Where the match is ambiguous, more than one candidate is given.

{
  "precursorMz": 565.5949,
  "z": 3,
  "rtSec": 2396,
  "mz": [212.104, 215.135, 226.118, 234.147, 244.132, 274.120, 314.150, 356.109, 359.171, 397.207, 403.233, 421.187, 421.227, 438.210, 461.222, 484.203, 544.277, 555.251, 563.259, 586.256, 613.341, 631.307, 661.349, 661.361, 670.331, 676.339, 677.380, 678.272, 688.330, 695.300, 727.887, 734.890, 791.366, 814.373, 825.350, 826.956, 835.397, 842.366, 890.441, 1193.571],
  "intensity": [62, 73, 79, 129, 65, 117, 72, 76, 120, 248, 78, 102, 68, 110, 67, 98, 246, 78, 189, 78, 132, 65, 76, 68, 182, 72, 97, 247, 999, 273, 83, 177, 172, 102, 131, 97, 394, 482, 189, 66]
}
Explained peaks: y2 +SK = 234.147, y3 +Y = 397.207, y4 +F = 544.277, y5 +S = 631.307, y6 +G = 688.330, y7 +F = 835.397, y10 +PNF = 1193.571, y6-H2O = 670.331, b3-H2O = 356.109, b4-H2O = 484.203, b6-H2O = 695.300, b7-H2O = 842.366, internal PN = 212.104, internal DK = 244.132, internal PNF = 359.171, internal PNFFG = 563.259
First choice: EEDKPNFFGSFYSK - 0.99
Precursor mass error: +0.3 ppm
Matched intensity: 59%
Backbone bonds with an ion: 7 of 13
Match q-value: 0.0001
Residues the ladder does not order: E1-K4, P5-F7, S13-K14

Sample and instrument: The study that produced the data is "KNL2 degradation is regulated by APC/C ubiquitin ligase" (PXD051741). The sample under study is from Arabidopsis thaliana. Conditions of this sample: extract: IgG bead affinity purification, in-gel tryptic digest. The proteins had been digested by trypsin. Tandem mass spectra were obtained on maXis.